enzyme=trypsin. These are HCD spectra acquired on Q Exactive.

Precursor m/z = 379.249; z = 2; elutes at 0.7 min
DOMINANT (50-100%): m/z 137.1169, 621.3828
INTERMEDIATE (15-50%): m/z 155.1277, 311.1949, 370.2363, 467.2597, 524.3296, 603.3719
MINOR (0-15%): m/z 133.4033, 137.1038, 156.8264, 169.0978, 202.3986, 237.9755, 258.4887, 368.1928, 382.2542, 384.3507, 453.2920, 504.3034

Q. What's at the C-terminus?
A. K, lysine.

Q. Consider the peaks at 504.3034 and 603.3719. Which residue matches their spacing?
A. Gap 99.0685: valine (V), residue mass 99.0684.

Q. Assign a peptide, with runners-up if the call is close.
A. {"K(+8.01)PAAAGVK(+8.01)": 0.99}

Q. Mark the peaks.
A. 137.1169 -> y1-H2O; 155.1277 -> y1; 169.0978 -> PA internal; 311.1949 -> y7^2; 368.1928 -> PAAAG internal; 382.2542 -> y4; 453.2920 -> y5; 467.2597 -> PAAAGV internal; 504.3034 -> b6; 524.3296 -> y6; 603.3719 -> b7; 621.3828 -> y7

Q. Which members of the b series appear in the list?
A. b6 and b7.